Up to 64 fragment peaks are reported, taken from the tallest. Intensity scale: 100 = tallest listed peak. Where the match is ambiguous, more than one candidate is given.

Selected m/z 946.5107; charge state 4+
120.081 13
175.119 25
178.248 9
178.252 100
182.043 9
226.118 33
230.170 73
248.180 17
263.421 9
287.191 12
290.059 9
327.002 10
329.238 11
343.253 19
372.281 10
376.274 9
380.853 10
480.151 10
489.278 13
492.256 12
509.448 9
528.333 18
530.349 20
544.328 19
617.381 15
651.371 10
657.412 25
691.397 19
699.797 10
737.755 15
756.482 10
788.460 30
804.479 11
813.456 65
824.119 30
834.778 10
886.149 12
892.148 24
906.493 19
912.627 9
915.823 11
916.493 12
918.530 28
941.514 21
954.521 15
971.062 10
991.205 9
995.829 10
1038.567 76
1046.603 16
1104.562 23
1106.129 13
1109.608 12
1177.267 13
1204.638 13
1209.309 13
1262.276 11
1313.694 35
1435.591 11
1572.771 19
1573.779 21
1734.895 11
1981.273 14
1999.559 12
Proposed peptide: [+229.1629]-GLQYLLEK[+229.1629]GDYK[+229.1629]DSGDFGAPQPQVQSVR
Assignment confidence: 99%
Alternative assignments: none in contention
Molecular formula: C161[13C]12H271N40[15N]3O51
Backbone bonds with an ion: 14 of 27
Protein match: Beta-crystallin B2 (CRYBB2, P02522)
Stretches of unproven order: L2-Q3, L6-E7, K8-D10, Y11-D13, S14-D16, F17-G18, P22-V24, Q25-V27
Peak labels:
120.081 13 Imm-F
175.119 25 y1
178.248 9 none
178.252 100 none
182.043 9 none
226.118 33 internal-PQ
230.170 73 cleaved tag
248.180 17 none
263.421 9 none
287.191 12 b1
290.059 9 none
327.002 10 none
329.238 11 none
343.253 19 none
372.281 10 a2
376.274 9 none
380.853 10 none
480.151 10 none
489.278 13 y4
492.256 12 none
509.448 9 none
528.333 18 b3
530.349 20 none
544.328 19 internal-EK[+229.1629]G
617.381 15 none
651.371 10 none
657.412 25 internal-LEK[+229.1629]G
691.397 19 b4
699.797 10 none
737.755 15 b13 3+
756.482 10 none
788.460 30 b10 2+
804.479 11 b5
813.456 65 y7
824.119 30 b16 3+
834.778 10 none
886.149 12 none
892.148 24 b18 3+
906.493 19 none
912.627 9 none
915.823 11 b19 3+
916.493 12 none
918.530 28 none
941.514 21 y8
954.521 15 none
971.062 10 none
991.205 9 none
995.829 10 none
1038.567 76 y9
1046.603 16 b7
1104.562 23 y18 2+
1106.129 13 b13 2+
1109.608 12 y10
1177.267 13 none
1204.638 13 none
1209.309 13 none
1262.276 11 none
1313.694 35 y12
1435.591 11 none
1572.771 19 y15
1573.779 21 y15 isotope
1734.895 11 none
1981.273 14 none
1999.559 12 none

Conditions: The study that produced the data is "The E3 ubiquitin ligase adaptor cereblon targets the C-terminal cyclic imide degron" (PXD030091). Species listed for the study: Homo sapiens and Bos taurus. The proteins were cleaved with trypsin. Spectra were recorded on Orbitrap Fusion Lumos using HCD fragmentation.